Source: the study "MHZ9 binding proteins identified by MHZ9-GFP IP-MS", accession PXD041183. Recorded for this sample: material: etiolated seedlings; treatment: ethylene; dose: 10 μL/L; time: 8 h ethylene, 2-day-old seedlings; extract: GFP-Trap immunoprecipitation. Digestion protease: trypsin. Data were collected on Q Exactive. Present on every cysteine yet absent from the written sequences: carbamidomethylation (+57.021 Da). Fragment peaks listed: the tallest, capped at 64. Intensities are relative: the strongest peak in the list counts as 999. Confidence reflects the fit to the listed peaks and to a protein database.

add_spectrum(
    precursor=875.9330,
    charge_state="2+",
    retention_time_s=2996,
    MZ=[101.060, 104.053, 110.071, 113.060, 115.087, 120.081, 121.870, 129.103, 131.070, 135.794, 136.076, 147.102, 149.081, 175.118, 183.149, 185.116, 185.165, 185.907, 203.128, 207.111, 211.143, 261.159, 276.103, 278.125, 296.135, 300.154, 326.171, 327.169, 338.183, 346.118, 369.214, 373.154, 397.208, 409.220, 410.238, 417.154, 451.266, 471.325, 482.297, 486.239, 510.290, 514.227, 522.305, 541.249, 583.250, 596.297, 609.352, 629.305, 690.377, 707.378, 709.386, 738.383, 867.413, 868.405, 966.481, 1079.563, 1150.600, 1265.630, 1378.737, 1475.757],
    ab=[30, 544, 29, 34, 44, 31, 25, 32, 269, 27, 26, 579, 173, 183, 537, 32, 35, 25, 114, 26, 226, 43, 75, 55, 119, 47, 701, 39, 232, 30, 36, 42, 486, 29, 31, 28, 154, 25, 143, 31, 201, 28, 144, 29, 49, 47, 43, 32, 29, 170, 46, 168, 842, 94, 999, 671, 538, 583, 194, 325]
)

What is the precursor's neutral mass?
With 1.00728 as the proton mass, (m/z − 1.00728) × 2 = 1749.851 Da.

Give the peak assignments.
y(1) 175.118
y(2) 338.183
y(3) 451.266
y(4) 522.305
y(6) 707.378
y(7) 867.413
y(8) 966.481
y(9) 1079.563
y(10) 1150.600
y(11) 1265.630
y(13) 1475.757
y(13)^2 738.383
b(3) 276.103
b(4) 373.154
b(5) 486.239
b(6)-H2O 583.250
int(PL-CO) 183.149
int(PL) 211.143
int(LDA) 300.154
int(PLD) 326.171
int(CNA) 346.118
int(PLDA) 397.208
int(CNAA) 417.154
int(PLDAL) 510.290
imm(M) 104.053
imm(Y) 136.076

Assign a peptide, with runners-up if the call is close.
SGMPLDALVCNAAIYR
Estimated confidence: 0.99

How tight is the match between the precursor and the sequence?
Expected m/z 875.9344; deviation -1.6 ppm.

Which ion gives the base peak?
It is y(8) at m/z 966.481: the last 8 residues (VCNAAIYR), charge 1+.

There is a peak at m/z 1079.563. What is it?
m/z 1079.563 is due to y(9), that is, the last 9 residues (LVCNAAIYR), charge 1+.